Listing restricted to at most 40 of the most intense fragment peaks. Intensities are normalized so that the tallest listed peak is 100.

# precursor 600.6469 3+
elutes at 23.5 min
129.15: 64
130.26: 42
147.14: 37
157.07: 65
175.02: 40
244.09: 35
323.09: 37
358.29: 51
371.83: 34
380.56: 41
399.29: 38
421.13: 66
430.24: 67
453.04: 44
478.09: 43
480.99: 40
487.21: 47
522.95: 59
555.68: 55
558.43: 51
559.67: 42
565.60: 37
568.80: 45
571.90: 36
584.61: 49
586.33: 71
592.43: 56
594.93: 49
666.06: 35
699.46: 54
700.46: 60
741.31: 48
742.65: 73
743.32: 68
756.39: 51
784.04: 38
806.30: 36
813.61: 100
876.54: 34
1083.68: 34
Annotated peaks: 129.15 -> y1-H2O; 147.14 -> y1; 380.56 -> b8^2; 430.24 -> b9^2; 487.21 -> y4; 594.93 -> precursor-H2O^3; 699.46 -> y6; 743.32 -> y14^2; 813.61 -> y7
Ranking:
1. (carb)-GSKADNGSVQNPDKIVK, 70%
2. something unlisted, 30%

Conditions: The material is from Methylorubrum extorquens PA1. The sample: strain: PA1; material: bacterial cells. Digest: trypsin. Fragmentation was carried out by HCD, with Orbitrap Fusion as the instrument. MS2 resolution: low (0.5 m/z tolerance).